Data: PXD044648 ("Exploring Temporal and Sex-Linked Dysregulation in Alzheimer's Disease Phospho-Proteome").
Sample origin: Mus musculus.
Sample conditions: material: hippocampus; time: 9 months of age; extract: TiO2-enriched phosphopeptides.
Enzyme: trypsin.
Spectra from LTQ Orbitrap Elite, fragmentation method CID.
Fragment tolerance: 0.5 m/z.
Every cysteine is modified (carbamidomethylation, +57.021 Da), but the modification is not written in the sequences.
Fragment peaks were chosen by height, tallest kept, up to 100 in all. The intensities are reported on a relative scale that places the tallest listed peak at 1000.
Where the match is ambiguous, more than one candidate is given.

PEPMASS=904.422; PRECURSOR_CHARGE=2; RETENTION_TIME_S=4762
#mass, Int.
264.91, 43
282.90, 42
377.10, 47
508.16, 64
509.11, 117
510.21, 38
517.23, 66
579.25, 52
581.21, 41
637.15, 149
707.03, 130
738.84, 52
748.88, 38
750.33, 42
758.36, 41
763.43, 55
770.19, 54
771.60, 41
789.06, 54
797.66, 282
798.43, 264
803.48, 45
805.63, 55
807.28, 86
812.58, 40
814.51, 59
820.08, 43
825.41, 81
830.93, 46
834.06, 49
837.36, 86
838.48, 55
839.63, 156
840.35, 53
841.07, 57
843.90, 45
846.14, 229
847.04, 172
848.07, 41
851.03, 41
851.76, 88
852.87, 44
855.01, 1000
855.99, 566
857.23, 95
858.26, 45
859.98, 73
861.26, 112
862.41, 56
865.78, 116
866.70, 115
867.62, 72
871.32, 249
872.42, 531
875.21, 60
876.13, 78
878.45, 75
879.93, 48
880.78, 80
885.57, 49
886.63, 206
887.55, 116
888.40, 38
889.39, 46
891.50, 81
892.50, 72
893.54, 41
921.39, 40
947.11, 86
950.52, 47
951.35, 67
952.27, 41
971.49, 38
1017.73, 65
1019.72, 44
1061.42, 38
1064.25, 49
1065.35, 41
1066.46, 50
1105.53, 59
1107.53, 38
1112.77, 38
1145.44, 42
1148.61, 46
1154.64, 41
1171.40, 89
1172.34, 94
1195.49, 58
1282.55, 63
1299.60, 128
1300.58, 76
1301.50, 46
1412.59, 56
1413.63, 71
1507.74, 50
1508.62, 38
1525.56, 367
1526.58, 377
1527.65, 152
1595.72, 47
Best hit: LTPAEEESNSLQLLS(ph)P, almost certain
PTMs: phosphorylation on S15
Elemental formula: C74H123N18O32P
Theoretical neutral mass: 1806.8288 Da
Bonds covered: 8 of 15
Protein: Metaxin (Mtx3, D3YTP3)
Protein's organism: Mus musculus
Fragment ions: 264.91 [y2-H2O]; 282.90 [y2]; 509.11 [y4]; 510.21 [y4 iso1]; 637.15 [y5]; 750.33 [y6]; 770.19 [b7]; 837.36 [y7]; 838.48 [y7 iso1]; 855.01 [parent-H3PO4²⁺]; 951.35 [y8]; 952.27 [y8 iso1]; 1171.40 [b11]; 1282.55 [b12-NH3]; 1299.60 [b12]; 1300.58 [b12 iso1]; 1412.59 [b13]; 1507.74 [b14-H2O]; 1525.56 [b14]; 1526.58 [b14 iso1]